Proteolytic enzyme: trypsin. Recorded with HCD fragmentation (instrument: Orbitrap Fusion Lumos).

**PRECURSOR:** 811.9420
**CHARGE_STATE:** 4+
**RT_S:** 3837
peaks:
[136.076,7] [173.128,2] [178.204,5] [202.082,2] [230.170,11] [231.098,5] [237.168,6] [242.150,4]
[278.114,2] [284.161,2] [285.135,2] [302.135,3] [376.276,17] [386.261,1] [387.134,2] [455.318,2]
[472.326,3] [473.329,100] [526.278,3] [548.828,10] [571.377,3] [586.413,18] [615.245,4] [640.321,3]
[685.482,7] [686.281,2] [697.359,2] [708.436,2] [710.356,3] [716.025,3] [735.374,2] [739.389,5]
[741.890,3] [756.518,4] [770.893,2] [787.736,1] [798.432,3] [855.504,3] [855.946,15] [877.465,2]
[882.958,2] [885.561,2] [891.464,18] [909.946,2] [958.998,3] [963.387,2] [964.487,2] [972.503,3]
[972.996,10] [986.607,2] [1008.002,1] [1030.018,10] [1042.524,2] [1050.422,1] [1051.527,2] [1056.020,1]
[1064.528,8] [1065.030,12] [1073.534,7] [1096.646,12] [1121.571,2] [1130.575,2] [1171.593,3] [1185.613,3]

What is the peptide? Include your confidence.
IQFHNVK(+229.16)PEC(+57.02)LDAYNSLTEAVLPK(+229.16)
Posterior probability: 99%
Other candidates: none

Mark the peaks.
136.076 immonium Y
202.082 int. NS
230.170 whole tag
231.098 int. TE
237.168 y2^2
242.150 b2
278.114 int. YN
285.135 int. FH
302.135 int. TEA
376.276 y1
387.134 int. PEC(+57.02)
455.318 y2-H2O
473.329 y2
526.278 b4
548.828 b7^2
571.377 int. NVK(+229.16)
586.413 y3
615.245 int. PEC(+57.02)LD
640.321 b5
685.482 y4
686.281 int. PEC(+57.02)LDA
708.436 int. HNVK(+229.16)
716.025 b16^3
739.389 b6
741.890 b10^2
756.518 y5
798.432 b11^2
855.946 b12^2
882.958 b13-NH3^2
885.561 y6
891.464 b13^2
964.487 b14-NH3^2
972.996 b14^2
986.607 y7
1030.018 b15^2
1064.528 b16-H2O^2
1065.030 b16-NH3^2
1073.534 b16^2
1096.646 b7
1121.571 b17-NH3^2
1171.593 b18-H2O^2

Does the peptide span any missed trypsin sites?
Zero missed sites.

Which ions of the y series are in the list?
y1, y2, y3, y4, y5, y6 and y7.